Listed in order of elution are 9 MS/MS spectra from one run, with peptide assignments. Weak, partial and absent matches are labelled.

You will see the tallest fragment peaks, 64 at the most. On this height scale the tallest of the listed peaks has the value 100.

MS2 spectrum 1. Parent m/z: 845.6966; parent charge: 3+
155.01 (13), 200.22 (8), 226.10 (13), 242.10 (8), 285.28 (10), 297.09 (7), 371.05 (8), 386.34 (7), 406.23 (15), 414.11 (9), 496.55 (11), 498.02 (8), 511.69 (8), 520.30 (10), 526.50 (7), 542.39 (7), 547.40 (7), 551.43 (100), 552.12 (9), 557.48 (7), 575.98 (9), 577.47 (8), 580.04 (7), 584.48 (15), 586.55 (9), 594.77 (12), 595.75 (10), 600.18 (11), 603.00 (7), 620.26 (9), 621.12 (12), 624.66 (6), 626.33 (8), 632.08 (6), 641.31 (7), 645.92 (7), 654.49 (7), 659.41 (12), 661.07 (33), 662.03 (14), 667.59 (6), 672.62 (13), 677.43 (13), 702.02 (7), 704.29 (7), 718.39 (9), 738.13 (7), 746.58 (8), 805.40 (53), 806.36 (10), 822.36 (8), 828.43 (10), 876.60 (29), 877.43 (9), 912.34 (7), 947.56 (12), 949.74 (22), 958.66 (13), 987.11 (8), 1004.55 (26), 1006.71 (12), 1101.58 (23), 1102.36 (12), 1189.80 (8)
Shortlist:
  SGTADSTGPN(+0.98)DAGSGASPGAAGSGPTSGDK [medium]
Observed mass: 2534.068 Da
Marked peaks: 406.23 = y4 | 551.43 = y13^2 | 620.26 = b7 | 677.43 = b8 | 805.40 = y9 | 806.36 = y9 13C | 876.60 = y10 | 877.43 = y10 13C | 947.56 = y11 | 958.66 = y23^2 | 1004.55 = y12 | 1101.58 = y13

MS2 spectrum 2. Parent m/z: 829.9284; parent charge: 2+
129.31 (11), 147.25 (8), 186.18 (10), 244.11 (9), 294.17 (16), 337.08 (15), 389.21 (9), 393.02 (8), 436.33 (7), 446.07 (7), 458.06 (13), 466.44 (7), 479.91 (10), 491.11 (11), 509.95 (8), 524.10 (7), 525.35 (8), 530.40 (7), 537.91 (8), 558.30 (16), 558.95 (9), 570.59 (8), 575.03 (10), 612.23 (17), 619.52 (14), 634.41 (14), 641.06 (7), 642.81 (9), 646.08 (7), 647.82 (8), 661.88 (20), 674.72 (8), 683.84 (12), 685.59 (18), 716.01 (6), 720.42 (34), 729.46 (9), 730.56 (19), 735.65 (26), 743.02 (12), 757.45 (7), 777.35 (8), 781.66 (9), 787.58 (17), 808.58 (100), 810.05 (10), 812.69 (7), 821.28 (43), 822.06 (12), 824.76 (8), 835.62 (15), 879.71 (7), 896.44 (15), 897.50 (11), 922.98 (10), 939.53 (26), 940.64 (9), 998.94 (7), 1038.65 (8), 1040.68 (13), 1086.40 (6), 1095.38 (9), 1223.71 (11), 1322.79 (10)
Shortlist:
  GQPVRK(+43.01)DDTPEVFK [low]
  (+43.01)-GQPVRKDDTPEVFK [low]
Too few site-determining ions to place the modification firmly.
Observed mass: 1657.842 Da
Marked peaks (best match): 129.31 = y1-18 | 147.25 = y1 | 186.18 = b2 | 294.17 = y2 | 619.52 = y5 | 720.42 = y6 | 821.28 = precursor-18^2 | 824.76 = b7 | 835.62 = y7 | 939.53 = b8 | 940.64 = b8 13C | 1040.68 = b9

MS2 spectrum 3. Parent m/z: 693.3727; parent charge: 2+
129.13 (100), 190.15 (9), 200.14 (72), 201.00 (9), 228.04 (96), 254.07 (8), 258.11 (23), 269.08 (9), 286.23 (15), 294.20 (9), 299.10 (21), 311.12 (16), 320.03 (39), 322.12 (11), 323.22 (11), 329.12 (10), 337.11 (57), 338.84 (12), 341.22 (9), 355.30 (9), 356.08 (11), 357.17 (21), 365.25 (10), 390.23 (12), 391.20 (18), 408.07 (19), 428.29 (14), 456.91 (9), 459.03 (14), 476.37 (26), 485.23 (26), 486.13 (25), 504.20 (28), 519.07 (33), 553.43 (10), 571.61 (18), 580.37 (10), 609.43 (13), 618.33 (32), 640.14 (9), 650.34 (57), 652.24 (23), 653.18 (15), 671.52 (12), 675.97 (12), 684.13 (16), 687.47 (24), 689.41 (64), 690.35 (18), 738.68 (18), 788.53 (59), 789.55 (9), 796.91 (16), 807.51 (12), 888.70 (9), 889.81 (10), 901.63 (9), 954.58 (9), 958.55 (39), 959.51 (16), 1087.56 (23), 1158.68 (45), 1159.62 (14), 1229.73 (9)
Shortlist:
  (+57.02)-VAAEGLVAVESAGR [medium]
Observed mass: 1384.731 Da
Marked peaks: 129.13 = a1 | 200.14 = a2 | 228.04 = b2 | 286.23 = y3-17 | 299.10 = b3 | 390.23 = y4 | 428.29 = b4 | 485.23 = b5 | 519.07 = y5 | 580.37 = b6-18 | 618.33 = y6 | 689.41 = y7 | 690.35 = y7 13C | 788.53 = y8 | 789.55 = y8 13C | 901.63 = y9 | 958.55 = y10 | 959.51 = y10 13C | 1087.56 = y11 | 1158.68 = y12 | 1159.62 = y12 13C | 1229.73 = y13

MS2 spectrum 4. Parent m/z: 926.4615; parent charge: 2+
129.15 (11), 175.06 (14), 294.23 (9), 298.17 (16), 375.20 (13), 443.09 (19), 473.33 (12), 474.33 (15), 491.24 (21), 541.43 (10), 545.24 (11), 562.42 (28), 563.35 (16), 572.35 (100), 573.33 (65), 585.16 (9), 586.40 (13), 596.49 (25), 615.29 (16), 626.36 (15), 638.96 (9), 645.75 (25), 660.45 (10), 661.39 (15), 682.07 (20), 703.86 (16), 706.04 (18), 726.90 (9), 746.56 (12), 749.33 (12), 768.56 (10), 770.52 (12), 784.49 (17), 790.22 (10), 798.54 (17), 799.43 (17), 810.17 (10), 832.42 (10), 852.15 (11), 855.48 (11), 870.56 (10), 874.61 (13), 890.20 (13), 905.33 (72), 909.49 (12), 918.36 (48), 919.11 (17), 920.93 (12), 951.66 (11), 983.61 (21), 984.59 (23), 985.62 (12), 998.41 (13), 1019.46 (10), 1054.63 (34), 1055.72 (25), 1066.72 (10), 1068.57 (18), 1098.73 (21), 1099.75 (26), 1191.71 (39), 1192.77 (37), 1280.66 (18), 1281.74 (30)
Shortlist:
  (+43.01)-FATQAVHAGAAPDPATGAR [low]
Observed mass: 1850.908 Da
Marked peaks: 175.06 = y1 | 473.33 = b4-18 | 474.33 = b4-17 | 491.24 = b4 | 545.24 = b5-17 | 562.42 = b5 | 572.35 = y6 | 596.49 = y13^2 | 661.39 = b6 | 770.52 = a7 | 784.49 = y8 | 798.54 = b7 | 855.48 = y9 | 909.49 = b9-17 or y10-17 | 918.36 = precursor-17^2 | 983.61 = y11 | 1054.63 = y12 | 1055.72 = y12 13C | 1068.57 = b11 | 1191.71 = y13 | 1192.77 = y13 13C | 1280.66 = b13

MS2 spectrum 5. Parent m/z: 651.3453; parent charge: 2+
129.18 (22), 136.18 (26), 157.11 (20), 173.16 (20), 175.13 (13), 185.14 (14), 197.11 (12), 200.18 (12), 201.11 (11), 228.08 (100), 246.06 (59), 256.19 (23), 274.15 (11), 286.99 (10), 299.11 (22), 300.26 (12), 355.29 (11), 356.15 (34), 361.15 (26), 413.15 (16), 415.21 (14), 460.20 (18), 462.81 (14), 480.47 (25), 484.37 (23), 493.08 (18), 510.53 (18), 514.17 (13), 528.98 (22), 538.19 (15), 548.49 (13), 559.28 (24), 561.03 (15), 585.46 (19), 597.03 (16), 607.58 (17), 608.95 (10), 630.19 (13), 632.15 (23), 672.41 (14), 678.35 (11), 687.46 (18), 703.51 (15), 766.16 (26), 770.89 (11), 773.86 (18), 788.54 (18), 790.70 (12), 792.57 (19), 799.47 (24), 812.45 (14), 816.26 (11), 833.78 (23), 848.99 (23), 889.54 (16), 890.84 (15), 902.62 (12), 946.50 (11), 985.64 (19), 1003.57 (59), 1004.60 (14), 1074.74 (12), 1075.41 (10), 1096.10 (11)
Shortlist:
  (+43.01)-ALAGGTTQVVDAR [fairly high]
Formula: C53H92N18O20
Mass error: +1.9 ppm
Bonds covered: 11 of 12
Observed mass: 1300.676 Da
Marked peaks: 157.11 = y1-18 | 175.13 = y1 | 200.18 = a2 | 228.08 = b2 | 246.06 = y2 | 299.11 = b3 | 356.15 = b4 | 361.15 = y3 | 413.15 = b5 | 460.20 = y4 | 514.17 = b6 | 559.28 = y5 | 687.46 = y6 | 889.54 = y8 | 946.50 = y9 | 1003.57 = y10 | 1004.60 = y10 13C

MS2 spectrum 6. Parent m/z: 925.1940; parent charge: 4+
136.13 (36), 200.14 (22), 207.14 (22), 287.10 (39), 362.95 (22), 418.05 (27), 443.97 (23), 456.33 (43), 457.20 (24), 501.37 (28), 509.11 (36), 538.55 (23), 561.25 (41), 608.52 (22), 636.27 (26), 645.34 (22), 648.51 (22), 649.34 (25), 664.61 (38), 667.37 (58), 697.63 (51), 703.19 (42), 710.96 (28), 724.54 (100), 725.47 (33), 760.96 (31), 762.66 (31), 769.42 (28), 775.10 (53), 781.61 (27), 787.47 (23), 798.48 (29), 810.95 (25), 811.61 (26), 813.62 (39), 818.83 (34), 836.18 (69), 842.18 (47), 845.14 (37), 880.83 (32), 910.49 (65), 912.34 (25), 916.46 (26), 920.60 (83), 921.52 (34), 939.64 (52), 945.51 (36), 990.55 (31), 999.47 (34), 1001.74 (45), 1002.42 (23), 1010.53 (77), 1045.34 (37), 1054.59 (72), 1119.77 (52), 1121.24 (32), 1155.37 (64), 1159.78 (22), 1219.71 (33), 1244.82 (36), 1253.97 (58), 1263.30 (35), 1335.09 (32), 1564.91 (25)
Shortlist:
  FDRVYGQQQVMAHQMSISMAQSYAQSGPNPALR picked at isotope +1 [medium]
Observed mass: 3696.747 Da (M+1 peak)
Marked peaks: 136.13 = immonium Y | 362.95 = y7^2 | 456.33 = y4 | 501.37 = b4-17 | 649.34 = y6-18 | 667.37 = y6 | 703.19 = b18^3 | 724.54 = y7 | 725.47 = y7 13C | 811.61 = y8 | 842.18 = b22^3 | 845.14 = b14^2 | 910.49 = b15^2 | 920.60 = precursor-18^4 | 939.64 = y9 or y18^2 | 1010.53 = y10 | 1119.77 = b19^2 | 1155.37 = b20^2

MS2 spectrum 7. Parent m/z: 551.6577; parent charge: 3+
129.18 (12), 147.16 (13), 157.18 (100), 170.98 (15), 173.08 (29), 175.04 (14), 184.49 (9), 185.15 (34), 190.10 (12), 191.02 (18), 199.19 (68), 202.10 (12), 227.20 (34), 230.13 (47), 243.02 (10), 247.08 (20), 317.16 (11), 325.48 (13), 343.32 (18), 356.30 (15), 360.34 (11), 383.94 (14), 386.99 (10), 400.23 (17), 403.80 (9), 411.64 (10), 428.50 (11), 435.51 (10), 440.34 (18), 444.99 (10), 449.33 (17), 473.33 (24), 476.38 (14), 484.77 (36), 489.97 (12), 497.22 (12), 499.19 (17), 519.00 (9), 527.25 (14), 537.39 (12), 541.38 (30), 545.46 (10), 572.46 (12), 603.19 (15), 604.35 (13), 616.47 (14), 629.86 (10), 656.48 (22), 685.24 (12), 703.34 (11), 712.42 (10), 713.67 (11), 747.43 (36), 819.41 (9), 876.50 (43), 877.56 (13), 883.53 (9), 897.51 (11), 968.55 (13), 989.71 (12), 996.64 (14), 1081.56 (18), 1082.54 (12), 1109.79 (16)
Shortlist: none found
Observed mass: 1651.951 Da

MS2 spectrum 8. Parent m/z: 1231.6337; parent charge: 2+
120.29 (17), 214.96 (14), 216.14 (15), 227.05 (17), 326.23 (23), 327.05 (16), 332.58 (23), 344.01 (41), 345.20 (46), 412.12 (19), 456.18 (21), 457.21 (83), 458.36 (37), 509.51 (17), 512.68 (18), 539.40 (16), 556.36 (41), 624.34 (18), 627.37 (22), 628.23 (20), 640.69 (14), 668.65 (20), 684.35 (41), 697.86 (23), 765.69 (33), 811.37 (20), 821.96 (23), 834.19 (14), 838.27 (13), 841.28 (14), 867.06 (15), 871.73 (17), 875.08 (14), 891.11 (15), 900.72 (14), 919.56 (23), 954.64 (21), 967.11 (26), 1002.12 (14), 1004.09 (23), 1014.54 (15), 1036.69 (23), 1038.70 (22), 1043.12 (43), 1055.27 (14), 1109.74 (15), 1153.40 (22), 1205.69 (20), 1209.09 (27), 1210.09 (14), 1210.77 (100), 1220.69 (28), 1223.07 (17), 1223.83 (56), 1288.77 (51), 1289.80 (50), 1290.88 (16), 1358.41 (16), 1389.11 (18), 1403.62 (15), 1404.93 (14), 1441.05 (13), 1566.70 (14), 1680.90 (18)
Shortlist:
  (+43.01)-DGQIVAGVIYDPAKDELFIAER [very low]
Observed mass: 2461.253 Da
Marked peaks: 216.14 = b2 | 326.23 = b3-18 | 344.01 = b3 | 457.21 = b4 | 539.40 = b5-17 | 556.36 = b5 | 627.37 = b6 | 684.35 = b7 | 1288.77 = y11 | 1289.80 = y11 13C | 1403.62 = y12 | 1566.70 = y13

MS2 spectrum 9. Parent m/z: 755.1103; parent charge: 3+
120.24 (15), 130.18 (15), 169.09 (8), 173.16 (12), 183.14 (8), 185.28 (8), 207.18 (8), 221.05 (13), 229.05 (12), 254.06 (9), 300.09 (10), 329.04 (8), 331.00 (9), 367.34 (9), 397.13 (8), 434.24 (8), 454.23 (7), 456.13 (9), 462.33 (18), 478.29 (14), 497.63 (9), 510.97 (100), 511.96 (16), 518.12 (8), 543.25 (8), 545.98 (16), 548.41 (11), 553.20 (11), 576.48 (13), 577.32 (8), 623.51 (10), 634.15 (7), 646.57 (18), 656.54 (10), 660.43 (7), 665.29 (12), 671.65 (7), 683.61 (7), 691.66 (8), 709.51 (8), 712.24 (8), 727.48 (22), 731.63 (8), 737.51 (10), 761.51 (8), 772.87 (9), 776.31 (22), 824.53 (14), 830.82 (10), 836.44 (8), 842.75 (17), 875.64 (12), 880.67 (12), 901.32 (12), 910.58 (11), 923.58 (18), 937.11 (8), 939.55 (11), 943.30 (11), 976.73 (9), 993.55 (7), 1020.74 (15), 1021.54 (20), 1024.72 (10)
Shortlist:
  SIVLASTAVPGVFPPVAIPAEVK picked at isotope +1 [fairly high]
Formula: C107H176N24O29
Bonds covered: 11 of 22
Observed mass: 2262.309 Da (M+1 peak)
Marked peaks: 120.24 = immonium F | 130.18 = y1-17 | 173.16 = a2 | 183.14 = b2-18 | 207.18 = b4^2 | 300.09 = b3 | 329.04 = y6^2 | 462.33 = y9^2 | 510.97 = y10^2 | 543.25 = y5 | 548.41 = b12^2 | 634.15 = y12^2 | 656.54 = y6 | 709.51 = y7-18 | 727.48 = y7 | 824.53 = b9-18 | 842.75 = b9 | 923.58 = y9 | 939.55 = b10 | 1020.74 = y10

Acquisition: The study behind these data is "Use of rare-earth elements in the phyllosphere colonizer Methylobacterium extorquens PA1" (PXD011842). The sample comes from Methylorubrum extorquens PA1. Recorded for this sample: strain: PA1; material: bacterial cells. The digestion used trypsin. The spectra come from Orbitrap Fusion, and fragmentation was by HCD. Fragment m/z values are accurate only to about 0.5.